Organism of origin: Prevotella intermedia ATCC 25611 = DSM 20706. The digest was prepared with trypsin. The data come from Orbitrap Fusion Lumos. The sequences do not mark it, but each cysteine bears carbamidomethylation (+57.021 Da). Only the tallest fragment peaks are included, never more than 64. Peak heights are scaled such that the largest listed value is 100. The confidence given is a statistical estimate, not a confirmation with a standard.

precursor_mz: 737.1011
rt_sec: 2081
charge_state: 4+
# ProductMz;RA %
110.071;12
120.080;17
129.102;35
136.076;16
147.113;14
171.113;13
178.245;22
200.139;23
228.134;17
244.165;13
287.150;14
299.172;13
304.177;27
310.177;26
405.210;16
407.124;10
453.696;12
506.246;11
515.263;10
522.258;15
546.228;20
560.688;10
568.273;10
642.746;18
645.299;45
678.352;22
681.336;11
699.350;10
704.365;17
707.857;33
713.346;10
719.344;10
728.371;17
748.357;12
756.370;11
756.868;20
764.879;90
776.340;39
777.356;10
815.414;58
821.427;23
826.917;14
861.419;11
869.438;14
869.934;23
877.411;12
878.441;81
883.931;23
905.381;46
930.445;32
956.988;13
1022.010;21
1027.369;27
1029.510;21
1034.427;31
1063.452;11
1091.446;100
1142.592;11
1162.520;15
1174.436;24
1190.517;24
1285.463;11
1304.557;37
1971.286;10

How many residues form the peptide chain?
It contains 25 residues.

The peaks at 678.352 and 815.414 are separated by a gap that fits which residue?
Observed difference: 137.062. Matching residue: histidine (H). Residue mass: 137.059.

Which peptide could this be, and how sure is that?
FRPEDMEEGVNINGNTIVDHRPDYK
P(correct): 0.99

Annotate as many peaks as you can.
147.113,y1+
310.177,y2+
522.258,y4+
678.352,y5+
815.414,y6+
930.445,y7+
1029.510,y8+
515.263,y8++
1142.592,y9+
707.857,y12++
764.879,y13++
821.427,y14++
878.441,y15++
304.177,b2+
645.299,b5+
776.340,b6+
905.381,b7+
1034.427,b8+
1091.446,b9+
546.228,b9++
1190.517,b10+
1304.557,b11+
129.102,y1-H2O+
699.350,y12-NH3++
756.370,y13-NH3++
869.438,y15-H2O++
869.934,y15-NH3++
287.150,b2-NH3+
1063.452,a9+
1162.520,a10+
200.139,internal-NI-CO
228.134,internal-NI
506.246,internal-DHRP
110.071,immonium H
120.080,immonium F
136.076,immonium Y
756.868,y13-NH3++ isotope

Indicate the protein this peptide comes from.
DUF4834 domain-containing protein (CTI18_05490, A0A2G8IBD3), residues 36 to 60 (other genes whose proteins hold it: 9).

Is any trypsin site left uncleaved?
The peptide contains none.